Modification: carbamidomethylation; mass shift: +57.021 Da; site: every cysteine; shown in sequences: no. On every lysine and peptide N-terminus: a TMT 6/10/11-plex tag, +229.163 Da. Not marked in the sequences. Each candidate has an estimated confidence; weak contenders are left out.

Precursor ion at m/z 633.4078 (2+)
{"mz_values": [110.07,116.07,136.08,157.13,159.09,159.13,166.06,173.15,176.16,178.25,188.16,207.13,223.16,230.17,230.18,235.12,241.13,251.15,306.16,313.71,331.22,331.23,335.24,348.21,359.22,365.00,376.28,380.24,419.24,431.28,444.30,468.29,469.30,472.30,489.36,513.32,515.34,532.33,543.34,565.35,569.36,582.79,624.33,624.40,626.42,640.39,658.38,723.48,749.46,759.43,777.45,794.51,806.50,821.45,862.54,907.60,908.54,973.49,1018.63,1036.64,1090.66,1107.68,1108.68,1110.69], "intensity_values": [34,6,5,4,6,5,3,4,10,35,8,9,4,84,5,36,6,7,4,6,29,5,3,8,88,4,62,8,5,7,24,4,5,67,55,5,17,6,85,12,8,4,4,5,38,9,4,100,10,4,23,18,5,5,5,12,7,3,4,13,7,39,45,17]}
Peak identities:
imm. H: 110.07
PH-28 internal: 207.13
HL-28 internal: 223.16
cleaved tag: 230.17
PH internal: 235.12
HL internal: 251.15
APH internal: 306.16
a1: 331.22
PHL internal: 348.21
b1: 359.22
y1: 376.28
LAPH internal: 419.24
a2: 444.30
b2: 472.30
y2: 489.36
a3: 515.34
b3: 543.34
p-18(2+): 624.40
y3: 626.42
b4: 640.39
y4: 723.48
a5: 749.46
b5: 777.45
y5: 794.51
y6: 907.60
Interpretation: ELAPHLK
Posterior probability: 0.99
Monoisotopic mass: 1264.7909 Da
Intensity explained: 71%
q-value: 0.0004
Protein match: UDP-N-acetylmuramoylalanine--D-glutamate ligase (murD, B8FT58)
Protein positions: 226-232
Organism: Desulfitobacterium hafniense
Observed mass: 1264.801 Da
Order taken from the database: none

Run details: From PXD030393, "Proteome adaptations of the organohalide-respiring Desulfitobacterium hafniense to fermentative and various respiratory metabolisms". Material from Desulfitobacterium hafniense DCB-2 was analysed. Conditions of this sample: strain: DCB-2; material: cells; extract: OFF-Gel peptide fraction; fraction: 09. The digest was prepared with trypsin. The measurements used Orbitrap Fusion Lumos as the mass spectrometer and HCD for fragmentation.